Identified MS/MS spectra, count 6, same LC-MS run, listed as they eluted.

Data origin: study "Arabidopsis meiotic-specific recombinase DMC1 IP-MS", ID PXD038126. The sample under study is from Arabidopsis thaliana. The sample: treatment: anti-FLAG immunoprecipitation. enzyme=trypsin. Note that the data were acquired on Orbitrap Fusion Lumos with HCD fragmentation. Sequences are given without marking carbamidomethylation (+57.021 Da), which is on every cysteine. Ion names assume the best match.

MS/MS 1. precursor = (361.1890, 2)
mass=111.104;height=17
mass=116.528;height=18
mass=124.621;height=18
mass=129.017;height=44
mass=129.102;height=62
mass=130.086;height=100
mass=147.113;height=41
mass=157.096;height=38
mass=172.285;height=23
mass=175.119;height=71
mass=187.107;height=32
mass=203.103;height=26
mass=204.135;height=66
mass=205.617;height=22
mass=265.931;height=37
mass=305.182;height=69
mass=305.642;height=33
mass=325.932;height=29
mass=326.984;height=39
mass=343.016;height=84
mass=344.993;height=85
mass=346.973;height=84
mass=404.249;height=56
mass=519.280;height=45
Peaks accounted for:
y1	147.11
y2	204.14
y3	305.18
y4	404.25
y5	519.28
b2	203.10
y1-H2O	129.10
y1-NH3	130.09
y2-NH3	187.11
Match: TTDVTGK
ID confidence: almost certain
Competing matches: none
Calculated mass: 720.3654 Da; Bonds covered: 5 of 6

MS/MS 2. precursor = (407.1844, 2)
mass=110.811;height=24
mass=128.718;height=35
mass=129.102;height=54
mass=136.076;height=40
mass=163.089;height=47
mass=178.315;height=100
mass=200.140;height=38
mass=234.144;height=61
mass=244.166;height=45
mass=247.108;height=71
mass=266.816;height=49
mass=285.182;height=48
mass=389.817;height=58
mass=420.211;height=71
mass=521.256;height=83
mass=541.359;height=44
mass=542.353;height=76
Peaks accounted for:
y2	234.14
y4	420.21
y5	521.26
y1-H2O	129.10
Imm-Y	136.08
Match: EYTGESK
ID confidence: highly likely
Competing matches: none
Calculated mass: 812.3552 Da; Bonds covered: 3 of 6

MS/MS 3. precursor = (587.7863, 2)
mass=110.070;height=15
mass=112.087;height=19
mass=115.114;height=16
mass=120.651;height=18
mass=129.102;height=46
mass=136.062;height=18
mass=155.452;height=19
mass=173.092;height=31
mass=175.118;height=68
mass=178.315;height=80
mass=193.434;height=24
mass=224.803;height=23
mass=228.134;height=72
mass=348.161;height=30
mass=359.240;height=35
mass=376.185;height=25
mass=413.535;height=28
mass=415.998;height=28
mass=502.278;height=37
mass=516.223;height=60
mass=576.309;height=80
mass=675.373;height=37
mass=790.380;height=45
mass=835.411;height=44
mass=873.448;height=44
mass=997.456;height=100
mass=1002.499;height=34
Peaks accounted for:
y1	175.12
y4	502.28
y7	873.45
y8	1002.50
b2	173.09
Imm-R-NH3	112.09
Match: ATEEEIQAQR
ID confidence: highly likely
Competing matches: none
Calculated mass: 1173.5626 Da; Bonds covered: 4 of 9

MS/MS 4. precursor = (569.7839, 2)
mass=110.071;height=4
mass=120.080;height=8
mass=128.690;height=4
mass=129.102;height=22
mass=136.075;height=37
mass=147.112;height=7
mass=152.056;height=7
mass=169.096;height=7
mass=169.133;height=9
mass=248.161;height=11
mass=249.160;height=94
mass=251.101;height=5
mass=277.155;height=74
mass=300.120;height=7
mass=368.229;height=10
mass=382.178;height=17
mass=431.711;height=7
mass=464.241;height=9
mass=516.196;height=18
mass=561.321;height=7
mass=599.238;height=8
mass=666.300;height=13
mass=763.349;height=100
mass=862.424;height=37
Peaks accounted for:
y1	147.11
y2	248.16
y4	464.24
y6	666.30
y7	763.35
y7²⁺	382.18
y8	862.42
y8²⁺	431.71
b2	277.16
y1-H2O	129.10
a2	249.16
internal PSD	300.12
internal PSDTD	516.20
Imm-Y	136.08
Match: YIVPSDTDTK
ID confidence: almost certain
Competing matches: none
Calculated mass: 1137.5554 Da; Bonds covered: 6 of 9; Species: Arabidopsis thaliana

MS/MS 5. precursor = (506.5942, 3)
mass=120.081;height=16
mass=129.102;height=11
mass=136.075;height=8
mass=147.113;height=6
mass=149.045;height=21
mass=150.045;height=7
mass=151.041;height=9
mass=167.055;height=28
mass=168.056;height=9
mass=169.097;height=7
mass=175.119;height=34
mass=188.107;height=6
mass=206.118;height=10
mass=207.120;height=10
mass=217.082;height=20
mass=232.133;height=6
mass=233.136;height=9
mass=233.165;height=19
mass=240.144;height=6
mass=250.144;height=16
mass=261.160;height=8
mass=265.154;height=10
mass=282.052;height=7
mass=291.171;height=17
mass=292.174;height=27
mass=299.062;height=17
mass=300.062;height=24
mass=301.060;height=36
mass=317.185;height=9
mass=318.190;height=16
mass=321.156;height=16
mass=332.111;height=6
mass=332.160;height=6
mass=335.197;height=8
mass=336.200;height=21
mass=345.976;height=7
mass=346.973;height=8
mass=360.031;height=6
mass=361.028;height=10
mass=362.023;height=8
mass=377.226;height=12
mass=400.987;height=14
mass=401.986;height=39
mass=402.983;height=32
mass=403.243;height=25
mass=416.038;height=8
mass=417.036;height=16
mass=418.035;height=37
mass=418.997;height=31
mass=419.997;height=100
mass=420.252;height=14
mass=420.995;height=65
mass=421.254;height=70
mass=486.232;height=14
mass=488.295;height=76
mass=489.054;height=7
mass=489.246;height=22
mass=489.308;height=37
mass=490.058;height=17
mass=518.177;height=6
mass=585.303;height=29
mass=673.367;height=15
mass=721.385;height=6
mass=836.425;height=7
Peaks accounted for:
y1	147.11
y7	673.37
y8	836.43
b4	486.23
b5	585.30
y1-H2O	129.10
Imm-Y	136.08
Match: AREEVPYANGNGLK
ID confidence: highly likely
Competing matches: none
Calculated mass: 1516.7634 Da; Bonds covered: 5 of 13

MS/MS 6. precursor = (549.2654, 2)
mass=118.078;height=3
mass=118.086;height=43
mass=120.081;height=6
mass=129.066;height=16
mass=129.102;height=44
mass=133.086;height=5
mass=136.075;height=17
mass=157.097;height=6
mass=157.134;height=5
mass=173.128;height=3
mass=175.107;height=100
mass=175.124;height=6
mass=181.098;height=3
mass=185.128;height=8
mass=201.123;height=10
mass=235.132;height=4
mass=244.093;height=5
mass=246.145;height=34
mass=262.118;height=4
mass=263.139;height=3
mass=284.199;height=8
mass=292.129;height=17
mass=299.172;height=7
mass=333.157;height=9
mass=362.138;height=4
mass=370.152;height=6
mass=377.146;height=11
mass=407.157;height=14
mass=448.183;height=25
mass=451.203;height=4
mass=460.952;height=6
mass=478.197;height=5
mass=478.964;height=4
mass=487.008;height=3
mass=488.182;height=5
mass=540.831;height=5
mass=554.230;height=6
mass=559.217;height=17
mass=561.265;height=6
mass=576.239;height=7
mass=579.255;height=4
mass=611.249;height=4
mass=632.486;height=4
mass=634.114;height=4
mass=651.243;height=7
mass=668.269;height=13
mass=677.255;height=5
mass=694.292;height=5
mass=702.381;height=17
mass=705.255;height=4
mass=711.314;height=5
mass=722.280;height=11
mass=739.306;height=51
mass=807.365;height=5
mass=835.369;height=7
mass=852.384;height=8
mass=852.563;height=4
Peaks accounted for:
y1	118.09
y2	175.11
y3	246.15
b2	292.13
b3	407.16
b4	554.23
b5	668.27
b6	739.31
b7	852.38
y2-H2O	157.10
b5-NH3	651.24
b6-NH3	722.28
b7-NH3	835.37
a6	711.31
internal AG	129.07
internal AI-CO	157.13
internal AI	185.13
internal QD	244.09
internal FN	262.12
internal NAI	299.17
internal FNA	333.16
internal DFN	377.15
internal DFNA	448.18
Imm-F	120.08
Imm-Y	136.08
Match: YQDFNAIAGV
ID confidence: almost certain
Competing matches: none
Calculated mass: 1096.5189 Da; Bonds covered: 8 of 9